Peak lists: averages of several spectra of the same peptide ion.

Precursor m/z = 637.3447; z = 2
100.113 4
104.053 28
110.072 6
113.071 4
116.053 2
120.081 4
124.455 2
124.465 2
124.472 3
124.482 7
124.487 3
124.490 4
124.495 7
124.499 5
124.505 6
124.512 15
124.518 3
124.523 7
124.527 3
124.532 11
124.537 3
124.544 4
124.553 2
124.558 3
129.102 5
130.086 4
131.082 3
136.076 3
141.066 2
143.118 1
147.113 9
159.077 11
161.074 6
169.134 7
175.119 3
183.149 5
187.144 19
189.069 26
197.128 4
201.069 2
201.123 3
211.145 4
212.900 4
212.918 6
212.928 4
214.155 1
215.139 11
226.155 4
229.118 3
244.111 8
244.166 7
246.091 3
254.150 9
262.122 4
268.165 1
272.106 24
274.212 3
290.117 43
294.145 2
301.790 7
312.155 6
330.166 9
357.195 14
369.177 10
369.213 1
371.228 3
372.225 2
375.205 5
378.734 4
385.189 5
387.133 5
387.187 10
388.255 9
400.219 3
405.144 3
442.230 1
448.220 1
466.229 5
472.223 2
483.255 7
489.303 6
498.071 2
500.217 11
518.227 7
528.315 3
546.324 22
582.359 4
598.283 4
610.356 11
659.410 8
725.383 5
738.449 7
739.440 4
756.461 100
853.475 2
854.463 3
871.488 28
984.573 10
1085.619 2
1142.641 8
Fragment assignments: 147.113 [y1 +K] | 274.212 [y2 +I(me)] | 388.255 [y3 +N] | 489.303 [y4 +T] | 546.324 [y5 +G] | 659.410 [y6 +L] | 756.461 [y7 +P] | 378.734 [y7++] | 871.488 [y8 +D] | 984.573 [y9 +L] | 1085.619 [y10 +T] | 1142.641 [y11 +G] | 189.069 [b2 +MG] | 290.117 [b3 +T] | 518.227 [b5 +LD] | 129.102 [y1-H2O] | 130.086 [y1-NH3] | 371.228 [y3-NH3] | 528.315 [y5-H2O] | 738.449 [y7-H2O] | 739.440 [y7-NH3] | 853.475 [y8-H2O] | 854.463 [y8-NH3] | 272.106 [b3-H2O] | 385.189 [b4-H2O] | 500.217 [b5-H2O] | 161.074 [a2] | 262.122 [a3] | 131.082 [int. GT-CO] | 141.066 [int. GT-H2O] | 159.077 [int. GT] | 183.149 [int. PL-CO] | 187.144 [int. TL-CO] | 197.128 [int. TL-H2O] | 201.123 [int. LD-CO] | 211.145 [int. PL] | 215.139 [int. TL] | 229.118 [int. LD] | 268.165 [int. PLG] | 312.155 [int. TLD-H2O] | 330.166 [int. TLD] | 369.213 [int. PLGT] | 387.187 [int. GTLD] | 400.219 [int. GTNI(me)] | 483.255 [int. PLGTN] | 610.356 [int. PLGTNI(me)] | 104.053 [imm. M]
Putative peptide: MGTLDPLGTNI(me)K
How sure: 0.99
Mods: methylation on I11 | Calculated mass: 1272.6748 Da | Explained intensity: 67% | Bond coverage: 11 of 11 | Protein match: High-affinity zinc uptake system protein ZnuA (znuA, P39172) | Position in protein: 275-286 | Organism: Escherichia coli

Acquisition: In terms of species, the sample is from Escherichia coli. Fragmentation | HCD.